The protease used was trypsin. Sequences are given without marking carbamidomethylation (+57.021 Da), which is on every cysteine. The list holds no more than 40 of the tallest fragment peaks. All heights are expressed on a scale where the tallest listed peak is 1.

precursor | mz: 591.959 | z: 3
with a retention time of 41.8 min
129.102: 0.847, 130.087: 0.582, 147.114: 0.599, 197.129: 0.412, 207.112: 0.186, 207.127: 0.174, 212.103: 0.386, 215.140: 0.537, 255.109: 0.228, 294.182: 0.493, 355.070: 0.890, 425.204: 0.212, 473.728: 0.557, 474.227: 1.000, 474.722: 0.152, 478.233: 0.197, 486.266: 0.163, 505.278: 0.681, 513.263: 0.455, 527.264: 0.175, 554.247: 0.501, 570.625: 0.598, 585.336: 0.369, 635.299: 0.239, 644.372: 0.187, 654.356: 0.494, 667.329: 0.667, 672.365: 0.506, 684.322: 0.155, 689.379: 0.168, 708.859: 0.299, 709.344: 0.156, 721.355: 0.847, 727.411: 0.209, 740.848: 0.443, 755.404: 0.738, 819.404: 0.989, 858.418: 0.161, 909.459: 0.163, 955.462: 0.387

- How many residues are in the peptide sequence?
  Residue count: 15.

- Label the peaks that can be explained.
  y1+ +K (147.114); y2+ +F (294.182); y4+ +PN (505.278); y6+ +SE (721.355); y7+ +H (858.418); y8+ +P (955.462); y8++ (478.233); b4+ (486.266); b5+ +V (585.336); b6+ +S (672.365); b7+ +M[Oxidation] (819.404); b9++ +PH (527.264); b11++ +SE (635.299); b13++ +PN (740.848); y1-H2O+ (129.102); y1-NH3+ (130.087); b2-NH3+ (255.109); b6-H2O+ (654.356); b7-CH4SO+ (755.404); a6+ (644.372); parent-CH4SO+++ (570.625); int LT-H2O (197.129); int PN (212.103); int LT (215.140)

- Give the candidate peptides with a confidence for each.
  DRLTVSM[Oxidation]PHSEPNFK, probability 0.99

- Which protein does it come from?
  Urease accessory protein UreE (ureE, A0A1Q9JC52, Helicobacter pylori), residues 147 to 161.